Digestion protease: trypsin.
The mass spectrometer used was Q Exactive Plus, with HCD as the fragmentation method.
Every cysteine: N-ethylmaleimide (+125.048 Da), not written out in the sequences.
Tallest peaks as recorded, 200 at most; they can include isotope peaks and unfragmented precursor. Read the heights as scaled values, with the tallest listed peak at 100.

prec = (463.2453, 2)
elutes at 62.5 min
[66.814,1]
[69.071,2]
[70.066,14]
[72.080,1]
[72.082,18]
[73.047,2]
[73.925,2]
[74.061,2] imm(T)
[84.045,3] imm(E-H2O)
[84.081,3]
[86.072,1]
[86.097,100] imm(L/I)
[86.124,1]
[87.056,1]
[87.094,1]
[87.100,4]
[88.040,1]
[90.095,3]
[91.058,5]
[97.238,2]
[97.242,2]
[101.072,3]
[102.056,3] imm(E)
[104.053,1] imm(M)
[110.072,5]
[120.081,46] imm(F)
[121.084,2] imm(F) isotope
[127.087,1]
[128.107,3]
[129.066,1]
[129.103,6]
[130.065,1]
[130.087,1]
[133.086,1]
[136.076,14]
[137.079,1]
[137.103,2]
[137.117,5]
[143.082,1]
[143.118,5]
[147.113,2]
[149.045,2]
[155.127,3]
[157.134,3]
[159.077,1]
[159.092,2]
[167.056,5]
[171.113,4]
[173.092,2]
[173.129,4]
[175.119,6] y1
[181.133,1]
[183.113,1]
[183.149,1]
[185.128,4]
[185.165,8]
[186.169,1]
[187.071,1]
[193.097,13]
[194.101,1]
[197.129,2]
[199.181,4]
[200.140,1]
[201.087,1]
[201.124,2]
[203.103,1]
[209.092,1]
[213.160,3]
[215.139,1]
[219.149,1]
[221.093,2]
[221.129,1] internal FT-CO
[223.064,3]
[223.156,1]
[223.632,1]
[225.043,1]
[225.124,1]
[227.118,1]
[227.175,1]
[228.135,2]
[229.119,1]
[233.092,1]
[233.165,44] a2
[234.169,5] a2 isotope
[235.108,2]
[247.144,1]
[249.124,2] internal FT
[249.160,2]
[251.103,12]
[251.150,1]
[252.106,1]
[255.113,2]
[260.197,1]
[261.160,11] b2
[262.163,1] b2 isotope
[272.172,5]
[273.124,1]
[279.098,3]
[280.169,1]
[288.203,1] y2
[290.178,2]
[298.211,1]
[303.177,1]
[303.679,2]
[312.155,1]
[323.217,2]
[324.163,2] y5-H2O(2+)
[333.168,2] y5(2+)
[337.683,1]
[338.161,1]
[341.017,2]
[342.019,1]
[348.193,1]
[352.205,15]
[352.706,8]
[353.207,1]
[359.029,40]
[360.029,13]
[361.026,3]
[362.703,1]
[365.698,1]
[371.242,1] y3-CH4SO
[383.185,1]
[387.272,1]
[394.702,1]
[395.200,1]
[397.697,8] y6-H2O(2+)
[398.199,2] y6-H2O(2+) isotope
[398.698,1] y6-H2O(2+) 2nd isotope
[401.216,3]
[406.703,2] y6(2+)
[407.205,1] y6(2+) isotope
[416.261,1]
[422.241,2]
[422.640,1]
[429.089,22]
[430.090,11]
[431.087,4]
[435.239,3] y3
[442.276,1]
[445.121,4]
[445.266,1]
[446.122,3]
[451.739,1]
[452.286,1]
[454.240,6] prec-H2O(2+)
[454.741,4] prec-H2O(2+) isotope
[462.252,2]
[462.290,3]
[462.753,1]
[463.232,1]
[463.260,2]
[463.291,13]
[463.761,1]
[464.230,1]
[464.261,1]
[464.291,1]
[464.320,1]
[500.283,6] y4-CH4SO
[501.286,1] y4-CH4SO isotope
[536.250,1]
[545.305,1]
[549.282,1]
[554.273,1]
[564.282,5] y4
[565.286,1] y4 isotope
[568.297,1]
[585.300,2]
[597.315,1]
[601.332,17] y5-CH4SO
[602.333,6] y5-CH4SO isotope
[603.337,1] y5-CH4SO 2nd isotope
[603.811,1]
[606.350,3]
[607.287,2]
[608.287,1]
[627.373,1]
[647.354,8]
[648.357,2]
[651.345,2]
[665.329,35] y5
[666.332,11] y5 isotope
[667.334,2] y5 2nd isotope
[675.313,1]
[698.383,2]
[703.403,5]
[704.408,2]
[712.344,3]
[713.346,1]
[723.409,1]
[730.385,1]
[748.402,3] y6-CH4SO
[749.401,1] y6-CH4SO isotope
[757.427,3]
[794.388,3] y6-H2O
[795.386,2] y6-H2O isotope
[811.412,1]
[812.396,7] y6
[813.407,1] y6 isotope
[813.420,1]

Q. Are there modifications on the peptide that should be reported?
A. Yes. On the peptide: oxidation on M5.

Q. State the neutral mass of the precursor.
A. With 1.00728 as the proton mass, (m/z − 1.00728) × 2 = 924.476 Da.

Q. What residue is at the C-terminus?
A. Arginine [R].

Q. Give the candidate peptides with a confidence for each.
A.
1. LFTEM(ox)LR 99%

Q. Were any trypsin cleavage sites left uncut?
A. None present.

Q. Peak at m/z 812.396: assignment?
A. Ion: y6. m/z: 812.396. Corresponds to the last 6 residues (FTEMLR), charge 1+.

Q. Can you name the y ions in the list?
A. y1, y2, y3, y4, y5 and y6.

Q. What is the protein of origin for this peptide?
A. Uncharacterized protein, isoform D (CG14308, Q9VE69), residues 441 to 447 (shared; other genes: 1).